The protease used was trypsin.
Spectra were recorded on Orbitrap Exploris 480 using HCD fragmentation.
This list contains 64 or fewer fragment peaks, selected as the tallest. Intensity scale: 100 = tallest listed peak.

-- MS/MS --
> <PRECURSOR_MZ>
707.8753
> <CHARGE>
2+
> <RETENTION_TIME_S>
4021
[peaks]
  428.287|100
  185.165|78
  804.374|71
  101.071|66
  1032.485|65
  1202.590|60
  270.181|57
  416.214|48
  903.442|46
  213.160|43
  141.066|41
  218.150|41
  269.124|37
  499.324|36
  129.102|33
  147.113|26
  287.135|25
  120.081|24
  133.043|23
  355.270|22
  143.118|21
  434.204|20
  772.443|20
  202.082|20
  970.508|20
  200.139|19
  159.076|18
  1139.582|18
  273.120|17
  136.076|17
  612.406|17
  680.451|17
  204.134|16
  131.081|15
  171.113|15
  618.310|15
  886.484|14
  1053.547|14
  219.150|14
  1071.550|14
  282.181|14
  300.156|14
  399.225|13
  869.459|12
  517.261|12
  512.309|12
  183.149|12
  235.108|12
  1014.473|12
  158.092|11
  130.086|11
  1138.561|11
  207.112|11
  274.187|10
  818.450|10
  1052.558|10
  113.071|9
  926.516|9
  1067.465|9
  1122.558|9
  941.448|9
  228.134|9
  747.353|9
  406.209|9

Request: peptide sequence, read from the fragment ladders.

From precursor m/z 707.8753 and charge 2+, the neutral mass comes to 1413.736 Da.

y series (read from the C-terminus; start 19.018, water plus a proton):
y1 147.113: +128.095 = K
y2 204.134: +57.021 = G
y4 416.214: +212.080 = a gap that could be D + P
y5 517.261: +101.047 = T
y6 618.310: +101.049 = T
y7 747.353: +129.043 = E
y8 804.374: +57.021 = G
y9 903.442: +99.068 = V
y10 1032.485: +129.043 = E
y12 1202.590: +170.105 = a gap that could be A + V, or G + L/I
Last y -> MH+ (whole peptide): 212.15 = a gap that could be L/I + V

b series read N-terminus first; origin at a proton (1.007):
b2 213.160: +212.153 = a gap that could be L/I + V
b3 270.181: +57.021 = G
b5 512.309: +242.128 = a gap that could be E + L/I, or K + N

b 270.181 plus y 1032.485 differs from the neutral mass plus two protons by 113.08 = L/I

Reading, N- to C-terminus: <gap 212.153>GLEVGETT<gap 212.080>GK (unresolved stretches are given as masses). L = Leu or Ile.

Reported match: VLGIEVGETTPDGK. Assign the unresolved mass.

212.153 = VL (calculated 212.152)
212.080 = PD (calculated 212.080)
Peptide mass: 1413.735 Da (calculated).

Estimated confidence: 0.99
Annotated peaks:
y1	147.113
y2	204.134
y4	416.214
y5	517.261
y6	618.310
y7	747.353
y8	804.374
y9	903.442
y10	1032.485
y12	1202.590
b2	213.160
b3	270.181
b5	512.309
y1-H2O	129.102
y1-NH3	130.086
y10-H2O	1014.473
a2	185.165
internal-GIE	300.156
internal-GIEV	399.225